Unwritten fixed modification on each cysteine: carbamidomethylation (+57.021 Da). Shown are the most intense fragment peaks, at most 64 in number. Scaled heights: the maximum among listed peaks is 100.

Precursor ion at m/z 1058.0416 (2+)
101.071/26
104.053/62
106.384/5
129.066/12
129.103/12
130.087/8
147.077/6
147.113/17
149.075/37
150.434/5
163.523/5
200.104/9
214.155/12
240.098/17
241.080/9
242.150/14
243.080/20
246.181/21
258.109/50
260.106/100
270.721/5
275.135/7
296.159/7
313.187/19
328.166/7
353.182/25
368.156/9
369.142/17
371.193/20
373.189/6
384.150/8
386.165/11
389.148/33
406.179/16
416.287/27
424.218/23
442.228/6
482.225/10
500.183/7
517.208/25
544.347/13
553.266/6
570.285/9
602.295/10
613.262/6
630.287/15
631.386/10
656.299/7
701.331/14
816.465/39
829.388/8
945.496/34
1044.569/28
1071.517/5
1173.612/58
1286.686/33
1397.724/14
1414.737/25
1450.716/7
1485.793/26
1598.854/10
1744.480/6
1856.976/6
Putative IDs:
1. MQEQLAQIEVEGQSGAGLVK - confident
Modified residues: none | Monoisotopic mass: 2114.0678 Da | Error: +0.4 ppm | Share of listed intensity explained: 81% | Cleavages seen: 15 of 19 | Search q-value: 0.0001 | Precursor neutral mass: 2114.069 Da | Order not shown by the fragments: M1-Q2, G12-Q13, G15-A16, G17-L18
Interpreted peaks: 260.106 (b2), 104.053 (imm. M), 1173.612 (y12), 258.109 (int. QE), 816.465 (y9), 945.496 (y10), 389.148 (b3), 1286.686 (y13), 1044.569 (y11), 416.287 (y4), 101.071 (imm. Q), 1485.793 (y15), 517.208 (b4), 353.182 (int. EQL-H2O), 1414.737 (y14), 246.181 (y2), 371.193 (int. EQL), 243.080 (b2-NH3), 313.187 (int. QLA), 240.098 (int. QE-H2O), 147.113 (y1), 630.287 (b5), 701.331 (b6), 1397.724 (y14-NH3), 242.150 (int. QL), 544.347 (y6), 129.066 (int. GA), 214.155 (int. QL-CO), 129.103 (y1-H2O), 386.165 (int. QEQ), 1598.854 (y16), 631.386 (y7), 602.295 (a5), 368.156 (int. QEQ-H2O), 200.104 (int. AQ), 829.388 (b7), 130.087 (y1-NH3), 500.183 (b4-NH3), 613.262 (b5-NH3), 442.228 (int. EQLA), 1071.517 (b9)

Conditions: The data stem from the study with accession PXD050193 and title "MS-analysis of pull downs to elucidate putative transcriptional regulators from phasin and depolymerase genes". The analysed material came from Cupriavidus necator H16. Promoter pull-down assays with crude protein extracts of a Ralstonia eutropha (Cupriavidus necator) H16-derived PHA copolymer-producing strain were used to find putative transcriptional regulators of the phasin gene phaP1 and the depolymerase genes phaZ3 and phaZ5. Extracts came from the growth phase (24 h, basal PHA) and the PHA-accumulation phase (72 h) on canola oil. Sample conditions: strain: Re2058/pCB113 (derived from H16); material: promoter pull-down eluate from crude protein extract; medium: mineral salts medium with canola oil and urea; treatment: promoter DNA pull-down. Proteolysis: trypsin. The mass spectrometer was Q Exactive HF. Fragments with a clear isotope pattern were recalculated as singly charged ions.